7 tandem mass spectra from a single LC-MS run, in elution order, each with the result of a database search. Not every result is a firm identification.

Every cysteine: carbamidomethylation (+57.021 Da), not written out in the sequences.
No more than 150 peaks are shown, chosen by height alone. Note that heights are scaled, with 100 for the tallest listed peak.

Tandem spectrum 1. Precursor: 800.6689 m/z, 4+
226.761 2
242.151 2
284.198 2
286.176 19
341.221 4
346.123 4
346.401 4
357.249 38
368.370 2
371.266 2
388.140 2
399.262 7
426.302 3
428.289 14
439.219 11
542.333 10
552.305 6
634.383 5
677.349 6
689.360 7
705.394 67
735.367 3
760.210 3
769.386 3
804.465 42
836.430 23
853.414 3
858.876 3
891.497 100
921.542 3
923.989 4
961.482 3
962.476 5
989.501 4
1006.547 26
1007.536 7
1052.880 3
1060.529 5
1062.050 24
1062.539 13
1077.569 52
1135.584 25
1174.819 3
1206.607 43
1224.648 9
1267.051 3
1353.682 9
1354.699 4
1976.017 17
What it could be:
* KRPLIMGVSALTSFSEEEFWSVYNAPLK (0.90)
Peak assignments:
286.176,int ALT
346.123,int SEE
357.249,y3
428.289,y4
542.333,y5
634.383,b12^2+
677.349,y11^2+
705.394,y6
804.465,y7
891.497,y8
923.989,b17^2+
1062.050,b19^2+
1077.569,y9
1224.648,y10
1353.682,y11
1976.017,b18

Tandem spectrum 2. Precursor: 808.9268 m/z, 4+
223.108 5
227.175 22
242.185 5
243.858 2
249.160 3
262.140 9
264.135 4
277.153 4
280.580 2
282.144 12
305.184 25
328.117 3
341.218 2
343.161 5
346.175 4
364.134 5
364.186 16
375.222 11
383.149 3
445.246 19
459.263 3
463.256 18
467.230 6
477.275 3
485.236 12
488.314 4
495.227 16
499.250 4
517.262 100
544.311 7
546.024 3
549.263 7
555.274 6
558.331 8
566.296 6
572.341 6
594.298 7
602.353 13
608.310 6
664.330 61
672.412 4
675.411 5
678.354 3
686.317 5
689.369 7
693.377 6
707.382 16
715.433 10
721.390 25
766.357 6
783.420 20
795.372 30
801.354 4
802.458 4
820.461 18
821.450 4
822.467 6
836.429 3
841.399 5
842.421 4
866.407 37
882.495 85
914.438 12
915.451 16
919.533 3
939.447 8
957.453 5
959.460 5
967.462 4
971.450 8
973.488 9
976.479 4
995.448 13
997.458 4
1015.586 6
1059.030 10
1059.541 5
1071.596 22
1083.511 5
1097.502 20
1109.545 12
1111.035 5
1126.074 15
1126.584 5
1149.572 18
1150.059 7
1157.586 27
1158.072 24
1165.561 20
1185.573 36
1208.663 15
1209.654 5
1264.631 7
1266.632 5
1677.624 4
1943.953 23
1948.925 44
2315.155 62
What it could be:
* LLMSYLVVPTTANFNNVM(+15.99)HGGELLNLLDK (0.99)
Peak assignments:
227.175,b2
262.140,y2
341.218,int LLN
346.175,int SYL-H2O
364.186,int SYL
375.222,y3
445.246,b4
463.256,int SYLV
485.236,int PTTAN
488.314,y4
495.227,int LMSY
602.353,y5
608.310,b5
678.354,y12^2+
715.433,y6
721.390,b6
802.458,b7-H2O
820.461,b7
915.451,y16^2+
919.533,b8
1071.596,y10
1157.586,y21^2+
1208.663,y11
1943.953,y17
Further peaks fit a co-eluting peptide: TLLKPDDVMDGVASM(+15.99)IHEVGIEAMFPDGTK [z=4] - y3 305.184, y5 517.262, y6 664.330, b7 783.420, y7 795.372, y8 866.407, b8 882.495, y9 995.448, y11 1165.561, b11 1185.573

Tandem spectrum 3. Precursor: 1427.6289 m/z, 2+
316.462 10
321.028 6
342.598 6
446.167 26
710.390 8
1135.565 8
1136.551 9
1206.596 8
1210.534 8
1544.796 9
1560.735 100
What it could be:
* DSGWISLCTCNPQEAYDFTLMAFK (0.60)
* none of these (0.40)
Peak assignments:
446.167,b4
710.390,y6
1135.565,y9
1206.596,y10
1560.735,y13

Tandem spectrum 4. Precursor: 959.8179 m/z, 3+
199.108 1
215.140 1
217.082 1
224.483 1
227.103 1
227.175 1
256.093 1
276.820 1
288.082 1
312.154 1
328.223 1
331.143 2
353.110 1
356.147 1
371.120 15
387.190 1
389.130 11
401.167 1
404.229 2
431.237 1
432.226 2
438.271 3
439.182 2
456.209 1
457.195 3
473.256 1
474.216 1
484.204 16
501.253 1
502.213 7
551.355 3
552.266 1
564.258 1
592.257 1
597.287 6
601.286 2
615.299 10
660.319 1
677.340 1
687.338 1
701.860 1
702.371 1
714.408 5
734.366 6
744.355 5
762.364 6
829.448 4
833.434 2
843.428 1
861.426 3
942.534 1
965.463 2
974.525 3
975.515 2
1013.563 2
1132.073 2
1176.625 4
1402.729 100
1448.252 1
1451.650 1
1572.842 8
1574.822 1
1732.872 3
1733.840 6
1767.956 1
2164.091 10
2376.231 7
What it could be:
* DGDTILVGGFGLCGIPEYAIDYIYKK (0.99)
Peak assignments:
199.108,int PE-CO
215.140,int TI
217.082,int DT
227.103,int PE
227.175,int IL
288.082,b3
328.223,int TIL
331.143,int GLC
371.120,b4-H2O
387.190,int GDTI
389.130,b4
438.271,y3
474.216,a5
484.204,b5-H2O
502.213,b5
551.355,y4
597.287,b6-H2O
615.299,b6
701.860,y11^2+
714.408,y5
829.448,y6
942.534,y7
1013.563,y8
1132.073,y20^2+
1176.625,y9
1402.729,y11
1572.842,y13
1732.872,y14
2164.091,y19
2376.231,y21

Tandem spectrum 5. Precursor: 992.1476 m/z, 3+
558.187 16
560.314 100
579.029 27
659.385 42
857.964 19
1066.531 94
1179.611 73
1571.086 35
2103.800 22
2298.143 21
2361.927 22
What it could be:
* AVAGEAHVPFFSM(+15.99)GGSSFIEMFVGLGASR (0.60)
* none of these (0.40)
Peak assignments:
560.314,y6
659.385,y7
1066.531,y10
1179.611,y11

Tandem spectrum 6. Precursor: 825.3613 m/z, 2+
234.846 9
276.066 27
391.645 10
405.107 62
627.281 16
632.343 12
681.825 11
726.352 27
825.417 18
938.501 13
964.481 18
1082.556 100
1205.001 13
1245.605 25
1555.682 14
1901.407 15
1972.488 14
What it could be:
* CDEYGSIVVDFSMK (0.90)
Peak assignments:
276.066,b2
405.107,b3
627.281,y5
726.352,y6
938.501,y8
1082.556,y10
1245.605,y11

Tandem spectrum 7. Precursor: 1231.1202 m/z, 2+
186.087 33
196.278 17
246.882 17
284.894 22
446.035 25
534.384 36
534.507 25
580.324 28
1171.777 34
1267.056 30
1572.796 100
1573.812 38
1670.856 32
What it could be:
* NAALSLTMSPSVNLDAQELMDIK (0.60)
* none of these (0.40)
Peak assignments:
186.087,b2
1572.796,y14
1573.812,y14 isotope

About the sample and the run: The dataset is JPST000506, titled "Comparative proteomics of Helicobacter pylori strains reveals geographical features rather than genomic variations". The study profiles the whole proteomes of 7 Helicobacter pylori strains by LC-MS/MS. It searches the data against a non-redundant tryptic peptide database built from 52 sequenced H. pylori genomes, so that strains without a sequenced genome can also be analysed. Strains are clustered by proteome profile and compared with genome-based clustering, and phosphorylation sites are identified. Bacterial cell lysates digested with trypsin, with phosphopeptide analysis; LC-MS/MS on Q Exactive and TripleTOF 5600 instruments. Experimental condition: organism: Helicobacter pylori. Protein cleavage by trypsin.